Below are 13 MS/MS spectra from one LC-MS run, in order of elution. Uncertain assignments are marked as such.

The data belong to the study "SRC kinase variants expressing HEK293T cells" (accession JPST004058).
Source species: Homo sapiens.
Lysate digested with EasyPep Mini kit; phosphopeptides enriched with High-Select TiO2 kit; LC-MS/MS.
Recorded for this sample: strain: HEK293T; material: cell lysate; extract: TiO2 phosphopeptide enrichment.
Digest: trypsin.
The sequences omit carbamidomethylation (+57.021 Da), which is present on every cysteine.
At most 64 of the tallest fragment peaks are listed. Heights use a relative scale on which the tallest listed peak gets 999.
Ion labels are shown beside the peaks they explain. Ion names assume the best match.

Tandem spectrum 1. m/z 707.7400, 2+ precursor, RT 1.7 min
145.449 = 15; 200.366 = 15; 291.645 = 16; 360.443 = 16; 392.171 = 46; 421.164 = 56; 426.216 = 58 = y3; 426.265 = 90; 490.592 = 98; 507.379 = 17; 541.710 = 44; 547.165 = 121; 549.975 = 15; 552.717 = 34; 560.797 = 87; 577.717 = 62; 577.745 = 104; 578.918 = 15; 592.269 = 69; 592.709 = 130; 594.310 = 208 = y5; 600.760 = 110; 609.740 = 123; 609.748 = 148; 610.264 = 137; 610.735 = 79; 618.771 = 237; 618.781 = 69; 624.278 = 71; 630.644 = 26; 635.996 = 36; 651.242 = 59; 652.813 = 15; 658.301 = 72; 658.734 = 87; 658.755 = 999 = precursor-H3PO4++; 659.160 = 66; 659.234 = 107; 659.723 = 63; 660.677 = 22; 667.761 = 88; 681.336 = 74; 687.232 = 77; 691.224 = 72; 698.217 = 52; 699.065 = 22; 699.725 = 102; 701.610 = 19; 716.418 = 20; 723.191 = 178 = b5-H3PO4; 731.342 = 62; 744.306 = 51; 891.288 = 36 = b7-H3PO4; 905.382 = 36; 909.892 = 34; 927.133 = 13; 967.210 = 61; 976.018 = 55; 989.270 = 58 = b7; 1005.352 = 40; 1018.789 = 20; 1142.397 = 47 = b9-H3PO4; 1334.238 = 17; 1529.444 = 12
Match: S(ph)RSY(ph)S(ph)PAHNR, probability 30% or S(ph)RS(ph)Y(ph)SPAHNR, probability 15% or S(ph)RS(ph)YS(ph)PAHNR, probability 10% or SRS(ph)Y(ph)S(ph)PAHNR, probability 5%

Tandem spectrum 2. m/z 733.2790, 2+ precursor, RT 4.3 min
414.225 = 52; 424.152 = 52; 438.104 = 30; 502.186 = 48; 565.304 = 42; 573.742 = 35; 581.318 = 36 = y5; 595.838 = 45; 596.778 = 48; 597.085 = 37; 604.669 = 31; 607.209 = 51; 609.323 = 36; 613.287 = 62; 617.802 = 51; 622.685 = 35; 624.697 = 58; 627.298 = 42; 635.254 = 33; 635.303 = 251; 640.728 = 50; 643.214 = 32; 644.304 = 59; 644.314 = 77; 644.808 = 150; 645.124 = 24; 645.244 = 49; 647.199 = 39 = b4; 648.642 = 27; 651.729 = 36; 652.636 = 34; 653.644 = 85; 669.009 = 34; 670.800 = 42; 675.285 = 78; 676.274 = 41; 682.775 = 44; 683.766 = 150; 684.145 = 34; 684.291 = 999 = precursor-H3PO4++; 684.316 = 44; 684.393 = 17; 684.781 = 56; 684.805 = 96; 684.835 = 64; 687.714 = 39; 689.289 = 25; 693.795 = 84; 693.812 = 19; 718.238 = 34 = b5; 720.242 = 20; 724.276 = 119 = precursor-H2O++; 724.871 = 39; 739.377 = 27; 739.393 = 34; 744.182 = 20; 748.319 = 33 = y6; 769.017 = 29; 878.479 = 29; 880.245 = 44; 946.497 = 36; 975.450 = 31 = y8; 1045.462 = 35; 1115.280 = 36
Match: S(ph)RS(ph)RAS(ph)PATHR, probability 25%

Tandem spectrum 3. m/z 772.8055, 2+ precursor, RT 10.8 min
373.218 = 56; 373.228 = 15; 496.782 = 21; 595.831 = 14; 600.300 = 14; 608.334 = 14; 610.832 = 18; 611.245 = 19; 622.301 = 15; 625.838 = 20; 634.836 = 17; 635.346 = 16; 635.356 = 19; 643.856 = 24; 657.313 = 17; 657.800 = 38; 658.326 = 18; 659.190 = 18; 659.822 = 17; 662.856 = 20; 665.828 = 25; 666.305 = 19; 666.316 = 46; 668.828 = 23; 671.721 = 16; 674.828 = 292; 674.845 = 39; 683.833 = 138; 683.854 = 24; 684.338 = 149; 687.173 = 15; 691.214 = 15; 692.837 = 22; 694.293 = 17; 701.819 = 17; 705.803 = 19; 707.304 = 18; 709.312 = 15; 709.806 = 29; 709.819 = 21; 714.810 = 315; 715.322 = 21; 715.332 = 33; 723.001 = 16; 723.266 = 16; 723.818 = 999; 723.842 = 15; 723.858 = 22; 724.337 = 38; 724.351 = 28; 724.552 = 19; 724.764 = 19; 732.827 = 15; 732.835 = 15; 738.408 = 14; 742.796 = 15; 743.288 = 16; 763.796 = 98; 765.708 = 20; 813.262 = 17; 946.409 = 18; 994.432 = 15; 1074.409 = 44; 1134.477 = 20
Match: unknown

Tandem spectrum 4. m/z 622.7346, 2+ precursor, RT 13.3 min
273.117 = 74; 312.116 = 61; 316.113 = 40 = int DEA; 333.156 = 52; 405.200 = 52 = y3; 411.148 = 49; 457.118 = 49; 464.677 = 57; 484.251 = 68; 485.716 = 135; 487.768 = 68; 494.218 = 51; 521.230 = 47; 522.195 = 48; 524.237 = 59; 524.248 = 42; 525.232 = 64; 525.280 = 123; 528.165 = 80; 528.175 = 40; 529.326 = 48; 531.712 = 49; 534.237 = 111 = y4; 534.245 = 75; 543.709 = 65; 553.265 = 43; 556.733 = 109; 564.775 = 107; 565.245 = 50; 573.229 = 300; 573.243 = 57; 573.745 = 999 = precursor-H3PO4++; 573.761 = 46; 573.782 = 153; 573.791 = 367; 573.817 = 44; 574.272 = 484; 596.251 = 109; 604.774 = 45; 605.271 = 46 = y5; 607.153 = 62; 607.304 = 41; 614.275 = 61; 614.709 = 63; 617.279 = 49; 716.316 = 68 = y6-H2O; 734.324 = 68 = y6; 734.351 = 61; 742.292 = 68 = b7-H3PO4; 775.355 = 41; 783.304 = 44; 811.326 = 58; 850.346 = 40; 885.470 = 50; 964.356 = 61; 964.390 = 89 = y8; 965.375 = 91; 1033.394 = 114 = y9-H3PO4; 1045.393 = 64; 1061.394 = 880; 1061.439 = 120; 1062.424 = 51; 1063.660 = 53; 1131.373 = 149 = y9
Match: IS(ph)DDEAEEEK, probability 85%
Cleavage: one end was not made by the enzyme
Order taken from the database: E8-K10

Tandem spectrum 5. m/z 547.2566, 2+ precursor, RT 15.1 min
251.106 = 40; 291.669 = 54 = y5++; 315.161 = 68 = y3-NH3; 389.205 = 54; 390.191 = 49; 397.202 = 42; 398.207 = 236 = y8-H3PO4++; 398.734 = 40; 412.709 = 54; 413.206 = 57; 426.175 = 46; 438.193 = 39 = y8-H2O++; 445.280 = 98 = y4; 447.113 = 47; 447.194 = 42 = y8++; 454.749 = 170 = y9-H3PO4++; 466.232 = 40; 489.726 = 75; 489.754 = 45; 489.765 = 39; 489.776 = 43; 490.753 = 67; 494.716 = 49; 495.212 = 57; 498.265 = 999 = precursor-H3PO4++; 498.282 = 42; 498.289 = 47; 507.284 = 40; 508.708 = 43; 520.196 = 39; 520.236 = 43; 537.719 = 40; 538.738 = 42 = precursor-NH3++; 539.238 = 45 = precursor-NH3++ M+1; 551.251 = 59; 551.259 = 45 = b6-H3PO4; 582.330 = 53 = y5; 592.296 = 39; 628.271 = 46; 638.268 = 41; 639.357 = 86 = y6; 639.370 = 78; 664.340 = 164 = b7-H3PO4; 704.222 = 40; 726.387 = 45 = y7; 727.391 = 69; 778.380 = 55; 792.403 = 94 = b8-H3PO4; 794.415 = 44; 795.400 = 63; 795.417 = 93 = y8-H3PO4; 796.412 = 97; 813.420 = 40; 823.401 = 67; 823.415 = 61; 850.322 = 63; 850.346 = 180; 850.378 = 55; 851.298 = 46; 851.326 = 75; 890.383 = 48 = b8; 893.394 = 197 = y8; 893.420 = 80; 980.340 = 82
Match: SLS(ph)SGHLQGK, probability 95%
Protein match: Centrosomal protein of 41 kDa (CEP41, Q9BYV8)
Residues: 361-370
Order taken from the database: S1-L2, L7-Q8, G9-K10

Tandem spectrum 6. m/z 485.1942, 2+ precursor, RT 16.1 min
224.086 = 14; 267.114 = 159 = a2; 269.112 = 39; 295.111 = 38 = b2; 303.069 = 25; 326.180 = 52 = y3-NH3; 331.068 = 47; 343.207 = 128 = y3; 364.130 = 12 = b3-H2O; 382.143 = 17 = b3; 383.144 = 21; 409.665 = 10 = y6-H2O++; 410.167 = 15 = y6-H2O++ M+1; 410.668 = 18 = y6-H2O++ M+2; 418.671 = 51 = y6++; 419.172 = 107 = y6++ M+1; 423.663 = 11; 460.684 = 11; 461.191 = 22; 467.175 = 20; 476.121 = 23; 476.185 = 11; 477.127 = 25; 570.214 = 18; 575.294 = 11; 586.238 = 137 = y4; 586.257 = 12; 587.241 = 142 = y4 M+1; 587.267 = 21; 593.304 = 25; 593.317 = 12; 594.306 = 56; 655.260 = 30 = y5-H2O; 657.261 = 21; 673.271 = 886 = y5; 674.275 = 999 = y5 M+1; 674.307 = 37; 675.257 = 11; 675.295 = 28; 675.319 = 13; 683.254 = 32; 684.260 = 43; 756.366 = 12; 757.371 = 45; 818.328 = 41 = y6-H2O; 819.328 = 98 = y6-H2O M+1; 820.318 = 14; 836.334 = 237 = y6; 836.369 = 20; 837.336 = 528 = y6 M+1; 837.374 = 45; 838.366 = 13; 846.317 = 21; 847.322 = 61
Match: MYSY(ph)PAR selected as M+2, probability 70%

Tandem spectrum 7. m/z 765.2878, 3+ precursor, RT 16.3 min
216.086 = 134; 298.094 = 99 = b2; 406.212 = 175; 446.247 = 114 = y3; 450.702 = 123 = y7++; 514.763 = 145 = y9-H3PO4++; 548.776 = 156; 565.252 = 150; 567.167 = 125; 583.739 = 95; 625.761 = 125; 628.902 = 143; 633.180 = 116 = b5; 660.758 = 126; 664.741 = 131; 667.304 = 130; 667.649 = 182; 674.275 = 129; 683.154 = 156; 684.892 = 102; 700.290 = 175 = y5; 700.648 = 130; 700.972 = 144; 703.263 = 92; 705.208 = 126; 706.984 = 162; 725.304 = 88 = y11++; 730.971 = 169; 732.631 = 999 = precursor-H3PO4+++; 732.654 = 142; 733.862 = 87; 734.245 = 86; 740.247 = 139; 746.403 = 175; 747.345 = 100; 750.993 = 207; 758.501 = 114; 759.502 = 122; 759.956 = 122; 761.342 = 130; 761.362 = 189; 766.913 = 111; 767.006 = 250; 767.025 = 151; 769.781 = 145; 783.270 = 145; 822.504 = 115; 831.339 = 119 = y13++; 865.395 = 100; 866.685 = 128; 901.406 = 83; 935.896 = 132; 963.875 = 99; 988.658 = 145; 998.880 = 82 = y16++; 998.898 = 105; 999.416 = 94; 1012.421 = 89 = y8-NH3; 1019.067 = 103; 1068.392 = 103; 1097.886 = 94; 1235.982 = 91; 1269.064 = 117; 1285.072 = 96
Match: HCAPS(ph)PDRS(ph)PELSSS(ph)RDR, probability 25% or HCAPS(ph)PDRS(ph)PELS(ph)SSRDR, probability 15% or HCAPS(ph)PDRS(ph)PELSS(ph)SRDR, probability 15%

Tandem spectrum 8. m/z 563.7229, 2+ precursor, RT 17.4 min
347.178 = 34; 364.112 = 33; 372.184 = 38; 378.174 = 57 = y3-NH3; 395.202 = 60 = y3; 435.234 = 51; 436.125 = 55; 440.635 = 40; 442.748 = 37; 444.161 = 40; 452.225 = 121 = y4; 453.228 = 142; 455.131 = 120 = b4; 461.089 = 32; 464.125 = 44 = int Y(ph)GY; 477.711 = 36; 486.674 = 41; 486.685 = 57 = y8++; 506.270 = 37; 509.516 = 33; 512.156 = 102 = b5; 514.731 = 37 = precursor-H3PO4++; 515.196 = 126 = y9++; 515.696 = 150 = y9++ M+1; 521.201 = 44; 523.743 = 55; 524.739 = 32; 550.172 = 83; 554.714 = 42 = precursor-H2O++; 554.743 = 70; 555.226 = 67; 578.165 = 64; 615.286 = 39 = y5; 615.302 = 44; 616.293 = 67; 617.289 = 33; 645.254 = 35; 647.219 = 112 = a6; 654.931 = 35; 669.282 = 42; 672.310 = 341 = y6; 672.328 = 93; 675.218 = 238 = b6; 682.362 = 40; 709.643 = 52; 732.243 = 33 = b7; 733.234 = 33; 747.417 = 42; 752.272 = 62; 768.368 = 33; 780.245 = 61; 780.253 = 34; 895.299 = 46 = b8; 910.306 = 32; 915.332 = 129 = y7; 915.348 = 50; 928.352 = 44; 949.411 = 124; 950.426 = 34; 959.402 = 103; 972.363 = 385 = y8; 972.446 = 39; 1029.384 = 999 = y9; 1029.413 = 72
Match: PGGY(ph)GYGYGR, probability 99%
Protein match: RNA-binding protein 3 (RBM3, P98179)
Residues: 122-131
Order taken from the database: G9-R10

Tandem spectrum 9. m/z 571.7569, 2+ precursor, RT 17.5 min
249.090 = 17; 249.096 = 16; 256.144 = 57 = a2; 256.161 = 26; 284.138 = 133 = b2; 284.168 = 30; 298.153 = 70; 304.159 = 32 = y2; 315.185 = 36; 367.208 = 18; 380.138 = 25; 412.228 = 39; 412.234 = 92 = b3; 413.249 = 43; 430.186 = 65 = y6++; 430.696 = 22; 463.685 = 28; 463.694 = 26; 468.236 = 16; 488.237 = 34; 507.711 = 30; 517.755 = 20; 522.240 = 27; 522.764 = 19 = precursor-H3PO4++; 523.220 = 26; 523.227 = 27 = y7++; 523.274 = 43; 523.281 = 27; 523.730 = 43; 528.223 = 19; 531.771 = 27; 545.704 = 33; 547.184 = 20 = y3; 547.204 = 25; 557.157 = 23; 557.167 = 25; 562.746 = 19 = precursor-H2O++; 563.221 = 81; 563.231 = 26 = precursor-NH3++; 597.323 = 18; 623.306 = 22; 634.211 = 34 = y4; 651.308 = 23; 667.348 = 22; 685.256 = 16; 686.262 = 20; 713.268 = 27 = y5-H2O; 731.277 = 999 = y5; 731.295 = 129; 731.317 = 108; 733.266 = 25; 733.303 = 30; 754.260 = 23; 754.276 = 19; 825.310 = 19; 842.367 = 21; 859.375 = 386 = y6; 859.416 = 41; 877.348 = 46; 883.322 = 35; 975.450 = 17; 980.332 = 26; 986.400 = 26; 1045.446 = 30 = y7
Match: PWKPSY(ph)ER, probability 95%
Protein match: NK-tumor recognition protein (NKTR, P30414)
Residues: 625-632
Order taken from the database: E7-R8

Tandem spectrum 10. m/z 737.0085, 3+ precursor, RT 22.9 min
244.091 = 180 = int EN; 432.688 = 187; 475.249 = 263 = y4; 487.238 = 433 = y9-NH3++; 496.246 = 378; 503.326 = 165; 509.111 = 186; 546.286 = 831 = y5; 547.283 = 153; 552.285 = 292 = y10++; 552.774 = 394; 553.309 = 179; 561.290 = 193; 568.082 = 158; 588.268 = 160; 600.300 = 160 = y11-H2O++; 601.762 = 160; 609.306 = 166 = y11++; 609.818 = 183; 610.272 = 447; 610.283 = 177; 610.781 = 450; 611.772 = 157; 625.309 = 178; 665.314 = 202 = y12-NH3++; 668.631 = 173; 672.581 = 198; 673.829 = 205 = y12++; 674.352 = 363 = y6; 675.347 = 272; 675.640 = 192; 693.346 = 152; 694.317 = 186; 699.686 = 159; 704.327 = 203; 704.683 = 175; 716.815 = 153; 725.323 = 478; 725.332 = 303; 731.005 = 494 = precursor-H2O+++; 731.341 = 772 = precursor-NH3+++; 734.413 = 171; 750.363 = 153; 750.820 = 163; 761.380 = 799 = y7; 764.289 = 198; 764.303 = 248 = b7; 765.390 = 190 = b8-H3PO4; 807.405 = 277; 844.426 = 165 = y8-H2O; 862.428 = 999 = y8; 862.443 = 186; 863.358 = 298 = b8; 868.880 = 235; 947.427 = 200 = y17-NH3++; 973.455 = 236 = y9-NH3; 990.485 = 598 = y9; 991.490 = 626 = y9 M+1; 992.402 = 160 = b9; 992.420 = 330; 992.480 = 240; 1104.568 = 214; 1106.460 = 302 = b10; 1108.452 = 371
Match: VAQNS(ph)PSVENIQTSQAEQAK, probability 90% or VAQNSPS(ph)VENIQTSQAEQAK, probability 10%
Protein match: PHD finger protein 3 (PHF3, Q92576)
Residues: 1718-1737
Order taken from the database: V1-S7, E17-K20

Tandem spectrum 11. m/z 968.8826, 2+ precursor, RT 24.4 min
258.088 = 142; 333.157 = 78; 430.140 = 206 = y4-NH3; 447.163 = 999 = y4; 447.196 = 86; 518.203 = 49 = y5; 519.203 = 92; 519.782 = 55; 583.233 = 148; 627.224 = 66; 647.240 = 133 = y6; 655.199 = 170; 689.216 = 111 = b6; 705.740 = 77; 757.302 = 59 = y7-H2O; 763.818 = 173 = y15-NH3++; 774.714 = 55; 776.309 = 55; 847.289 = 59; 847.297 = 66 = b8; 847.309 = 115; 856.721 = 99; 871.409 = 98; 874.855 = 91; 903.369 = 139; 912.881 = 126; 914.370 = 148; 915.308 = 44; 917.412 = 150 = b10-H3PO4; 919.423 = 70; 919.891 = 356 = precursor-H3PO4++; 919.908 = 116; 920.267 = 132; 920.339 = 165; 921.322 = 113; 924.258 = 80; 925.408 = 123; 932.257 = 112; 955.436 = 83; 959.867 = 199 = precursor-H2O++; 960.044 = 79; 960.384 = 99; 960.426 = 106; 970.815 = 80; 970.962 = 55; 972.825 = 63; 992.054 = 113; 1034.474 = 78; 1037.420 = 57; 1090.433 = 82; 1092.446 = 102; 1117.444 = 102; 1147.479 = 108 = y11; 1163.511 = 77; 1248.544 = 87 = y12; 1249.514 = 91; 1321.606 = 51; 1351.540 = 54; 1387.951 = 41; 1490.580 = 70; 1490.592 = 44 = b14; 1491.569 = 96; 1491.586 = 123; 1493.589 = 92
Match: S(ph)PEASHTGPAFQEAPCGN, probability 80%

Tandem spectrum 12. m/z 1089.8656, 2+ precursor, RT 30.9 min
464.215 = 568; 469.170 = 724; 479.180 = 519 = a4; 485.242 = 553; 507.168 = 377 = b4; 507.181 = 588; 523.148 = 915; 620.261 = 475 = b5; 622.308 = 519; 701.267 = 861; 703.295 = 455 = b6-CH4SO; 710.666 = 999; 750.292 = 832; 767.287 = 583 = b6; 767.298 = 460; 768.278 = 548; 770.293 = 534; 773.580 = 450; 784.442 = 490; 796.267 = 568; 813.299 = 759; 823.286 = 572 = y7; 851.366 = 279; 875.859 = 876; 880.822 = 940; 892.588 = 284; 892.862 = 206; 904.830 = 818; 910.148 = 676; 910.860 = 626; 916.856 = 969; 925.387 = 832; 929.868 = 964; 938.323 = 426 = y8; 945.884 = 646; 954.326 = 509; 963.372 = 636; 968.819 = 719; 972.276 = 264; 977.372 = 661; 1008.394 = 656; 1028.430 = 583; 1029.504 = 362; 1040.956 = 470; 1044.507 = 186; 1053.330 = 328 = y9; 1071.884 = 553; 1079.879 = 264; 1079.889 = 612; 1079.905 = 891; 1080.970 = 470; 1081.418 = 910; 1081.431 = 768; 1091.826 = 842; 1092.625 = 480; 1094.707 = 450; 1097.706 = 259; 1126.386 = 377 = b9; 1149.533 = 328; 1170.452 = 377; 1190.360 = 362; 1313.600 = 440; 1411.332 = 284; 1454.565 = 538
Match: DEDFLM(ox)EDDDDSDY(ph)GSSK, probability 60%

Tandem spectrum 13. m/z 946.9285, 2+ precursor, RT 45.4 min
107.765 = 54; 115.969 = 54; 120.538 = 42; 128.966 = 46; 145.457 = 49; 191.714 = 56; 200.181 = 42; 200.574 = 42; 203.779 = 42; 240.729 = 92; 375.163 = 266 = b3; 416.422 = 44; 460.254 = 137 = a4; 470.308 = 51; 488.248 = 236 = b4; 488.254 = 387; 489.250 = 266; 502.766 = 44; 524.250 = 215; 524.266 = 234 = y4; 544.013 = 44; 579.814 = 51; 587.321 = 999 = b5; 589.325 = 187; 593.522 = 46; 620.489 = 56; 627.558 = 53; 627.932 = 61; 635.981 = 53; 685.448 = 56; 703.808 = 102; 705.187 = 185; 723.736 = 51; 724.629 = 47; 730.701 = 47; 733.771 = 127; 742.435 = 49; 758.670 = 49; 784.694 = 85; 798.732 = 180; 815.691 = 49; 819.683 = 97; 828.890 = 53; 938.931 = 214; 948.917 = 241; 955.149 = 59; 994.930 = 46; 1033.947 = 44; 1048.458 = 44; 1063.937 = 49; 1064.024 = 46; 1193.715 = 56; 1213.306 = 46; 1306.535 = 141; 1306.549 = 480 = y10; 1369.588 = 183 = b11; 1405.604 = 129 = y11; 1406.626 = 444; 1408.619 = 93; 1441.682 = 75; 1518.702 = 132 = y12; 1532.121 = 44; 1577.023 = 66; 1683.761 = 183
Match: PNYIVPDY(ph)MPVVYDK, probability 30%